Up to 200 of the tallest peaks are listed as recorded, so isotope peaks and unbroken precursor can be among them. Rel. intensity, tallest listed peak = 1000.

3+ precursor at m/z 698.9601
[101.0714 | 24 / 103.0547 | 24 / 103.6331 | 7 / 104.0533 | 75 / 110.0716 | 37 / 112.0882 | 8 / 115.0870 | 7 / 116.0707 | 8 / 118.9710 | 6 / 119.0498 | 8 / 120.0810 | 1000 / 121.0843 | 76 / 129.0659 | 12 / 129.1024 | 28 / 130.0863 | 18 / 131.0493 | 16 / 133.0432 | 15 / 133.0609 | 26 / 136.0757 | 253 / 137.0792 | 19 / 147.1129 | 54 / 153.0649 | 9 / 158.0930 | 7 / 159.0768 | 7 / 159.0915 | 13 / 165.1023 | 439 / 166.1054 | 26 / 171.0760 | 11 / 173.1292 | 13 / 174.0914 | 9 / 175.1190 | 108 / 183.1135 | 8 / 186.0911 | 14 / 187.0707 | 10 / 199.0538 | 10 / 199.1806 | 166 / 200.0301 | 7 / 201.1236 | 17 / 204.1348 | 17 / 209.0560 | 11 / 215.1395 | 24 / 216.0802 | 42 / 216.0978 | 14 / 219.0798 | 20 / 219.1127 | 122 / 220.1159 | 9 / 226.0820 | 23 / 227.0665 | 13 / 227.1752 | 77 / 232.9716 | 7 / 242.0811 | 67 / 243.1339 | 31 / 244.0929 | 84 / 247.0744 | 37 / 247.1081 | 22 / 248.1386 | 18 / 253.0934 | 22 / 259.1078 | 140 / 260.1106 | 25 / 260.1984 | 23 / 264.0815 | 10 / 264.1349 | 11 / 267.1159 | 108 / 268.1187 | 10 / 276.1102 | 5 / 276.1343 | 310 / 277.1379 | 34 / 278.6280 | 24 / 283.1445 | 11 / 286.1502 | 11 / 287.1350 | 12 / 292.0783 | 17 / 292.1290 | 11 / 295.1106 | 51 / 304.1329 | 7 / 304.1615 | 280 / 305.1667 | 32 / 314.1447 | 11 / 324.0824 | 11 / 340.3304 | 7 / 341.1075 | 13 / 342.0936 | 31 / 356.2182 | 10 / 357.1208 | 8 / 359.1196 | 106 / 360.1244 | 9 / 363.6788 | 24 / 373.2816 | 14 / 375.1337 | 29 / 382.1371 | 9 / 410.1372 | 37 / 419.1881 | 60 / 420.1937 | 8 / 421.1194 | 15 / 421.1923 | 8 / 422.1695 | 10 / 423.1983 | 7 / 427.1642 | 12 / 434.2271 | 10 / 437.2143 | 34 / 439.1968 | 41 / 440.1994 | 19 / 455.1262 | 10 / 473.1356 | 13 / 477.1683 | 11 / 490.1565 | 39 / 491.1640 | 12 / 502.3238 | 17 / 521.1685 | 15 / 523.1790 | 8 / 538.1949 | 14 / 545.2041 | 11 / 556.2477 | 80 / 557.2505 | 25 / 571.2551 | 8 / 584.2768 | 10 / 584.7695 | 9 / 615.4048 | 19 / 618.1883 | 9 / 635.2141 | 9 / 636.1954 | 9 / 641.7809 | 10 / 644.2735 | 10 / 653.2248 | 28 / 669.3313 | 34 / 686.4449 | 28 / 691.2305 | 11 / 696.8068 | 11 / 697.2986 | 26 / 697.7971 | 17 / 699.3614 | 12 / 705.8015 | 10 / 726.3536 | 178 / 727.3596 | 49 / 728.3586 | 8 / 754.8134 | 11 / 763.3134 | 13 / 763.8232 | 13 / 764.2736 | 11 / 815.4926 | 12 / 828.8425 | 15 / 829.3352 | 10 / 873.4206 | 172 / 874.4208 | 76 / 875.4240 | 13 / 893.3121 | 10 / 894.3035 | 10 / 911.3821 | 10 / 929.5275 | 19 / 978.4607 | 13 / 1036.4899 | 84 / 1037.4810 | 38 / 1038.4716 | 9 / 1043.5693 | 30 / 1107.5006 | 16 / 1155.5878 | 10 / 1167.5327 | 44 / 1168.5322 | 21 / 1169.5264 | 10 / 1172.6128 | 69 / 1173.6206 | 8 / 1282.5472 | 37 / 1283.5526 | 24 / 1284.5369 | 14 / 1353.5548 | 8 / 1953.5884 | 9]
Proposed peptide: FQYMDQDMYFGLHDER
Reliability: secure, 99%
Modifications: none; Chemical formula: C93H127N23O29S2; Calculated mass: 2093.8611 Da; Mass error: -1.3 ppm; Intensity explained: 65%; Bonds covered: 12 of 15; Observed mass: 2093.858 Da; Order taken from the database: F1-Q2, M4-Q6
Ions assigned:
101.0714	imm(Q)
104.0533	imm(M)
110.0716	imm(H)
112.0882	imm(R-NH3)
120.0810	imm(F)
121.0843	imm(F) 13C
136.0757	imm(Y)
137.0792	imm(Y) 13C
158.0930	y1-NH3+
175.1190	y1+
216.0978	int(DQ-CO)
219.0798	int(MD-CO)
244.0929	int(DQ)
247.0744	int(MD)
248.1386	a2+
253.0934	int(HD)
259.1078	b2-NH3+
260.1106	b2-NH3+ 13C
264.1349	int(QY-CO)
267.1159	int(YM-CO)
268.1187	int(YM-CO) 13C
276.1343	b2+
277.1379	b2+ 13C
278.6280	y4++
286.1502	y2-H2O+
287.1350	y2-NH3+
292.1290	int(QY)
295.1106	int(YM)
304.1615	y2+
305.1667	y2+ 13C
359.1196	int(DQD)
360.1244	int(DQD) 13C
363.6788	y6++
375.1337	int(MDQ)
382.1371	int(HDE)
410.1372	int(YMD)
419.1881	y3+
420.1937	y3+ 13C
422.1695	b3-NH3+
423.1983	int(GLHD)
437.2143	y7++
439.1968	b3+
440.1994	b3+ 13C
490.1565	int(MDQD)
491.1640	int(MDQD) 13C
538.1949	int(QYMD)
556.2477	y4+
557.2505	y4+ 13C
641.7809	y10++
669.3313	y5+
696.8068	y11-H2O++
697.2986	y11-NH3++
697.7971	y11-NH3++ 13C
726.3536	y6+
727.3596	y6+ 13C
728.3586	y6+ 13C2
754.8134	y12-NH3++
828.8425	y13++
873.4206	y7+
874.4208	y7+ 13C
875.4240	y7+ 13C2
1036.4899	y8+
1167.5327	y9+
1168.5322	y9+ 13C
1169.5264	y9+ 13C2
1282.5472	y10+
1283.5526	y10+ 13C

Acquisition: Source organism: Salmo salar. Sample conditions: material: blood serum. The proteins underwent trypsin digestion. Instrument: Q Exactive, HCD.